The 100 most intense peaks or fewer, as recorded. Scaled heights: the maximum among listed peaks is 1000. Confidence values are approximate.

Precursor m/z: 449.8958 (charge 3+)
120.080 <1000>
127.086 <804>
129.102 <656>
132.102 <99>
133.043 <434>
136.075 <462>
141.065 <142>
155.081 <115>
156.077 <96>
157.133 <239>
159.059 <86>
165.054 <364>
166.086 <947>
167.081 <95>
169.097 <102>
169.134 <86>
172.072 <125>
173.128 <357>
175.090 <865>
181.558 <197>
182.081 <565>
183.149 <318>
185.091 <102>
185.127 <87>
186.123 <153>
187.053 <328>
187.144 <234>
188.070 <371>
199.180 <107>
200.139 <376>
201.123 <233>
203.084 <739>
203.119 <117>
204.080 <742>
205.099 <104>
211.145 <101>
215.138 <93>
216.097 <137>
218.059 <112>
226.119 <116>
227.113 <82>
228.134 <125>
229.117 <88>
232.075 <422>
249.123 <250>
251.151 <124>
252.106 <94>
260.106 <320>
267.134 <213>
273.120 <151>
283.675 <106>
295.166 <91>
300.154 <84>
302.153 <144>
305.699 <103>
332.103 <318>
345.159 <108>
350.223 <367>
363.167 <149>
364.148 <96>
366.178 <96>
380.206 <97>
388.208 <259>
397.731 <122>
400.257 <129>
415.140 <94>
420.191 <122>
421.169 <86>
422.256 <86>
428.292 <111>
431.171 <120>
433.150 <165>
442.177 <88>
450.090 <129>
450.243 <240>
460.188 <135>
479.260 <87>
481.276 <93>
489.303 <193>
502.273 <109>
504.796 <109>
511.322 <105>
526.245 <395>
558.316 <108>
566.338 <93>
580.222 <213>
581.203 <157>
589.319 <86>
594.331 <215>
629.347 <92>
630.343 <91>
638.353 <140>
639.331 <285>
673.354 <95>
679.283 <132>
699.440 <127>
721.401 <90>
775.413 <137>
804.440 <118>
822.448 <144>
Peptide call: C[Carbamidomethyl]AIDIHNKTLY (near certain)
PTMs: carbamidomethylation on C1 | Elemental formula: C59H94N16O18S | Intensity explained: 18% | Cleavages seen: 8 of 10 | Species: Homo sapiens | Neutral mass: 1346.666 Da | Stretches of unproven order: N7-T9
Annotated peaks:
  182.081 y1 +Y
  295.166 y2 +L
  638.353 y5 +NKT
  775.413 y6 +H
  388.208 y6++
  502.273 y8++ +DI
  594.331 y10++ +AI
  232.075 b2 +C[Carbamidomethyl]A
  345.159 b3 +I
  460.188 b4 +D
  442.177 b4-H2O
  133.043 a1
  204.080 a2
  136.075 imm(Y)

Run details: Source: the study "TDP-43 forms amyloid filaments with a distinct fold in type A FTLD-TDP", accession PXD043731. The biological material was derived from Homo sapiens. Protease used: chymotrypsin. Setup: Orbitrap Eclipse, HCD.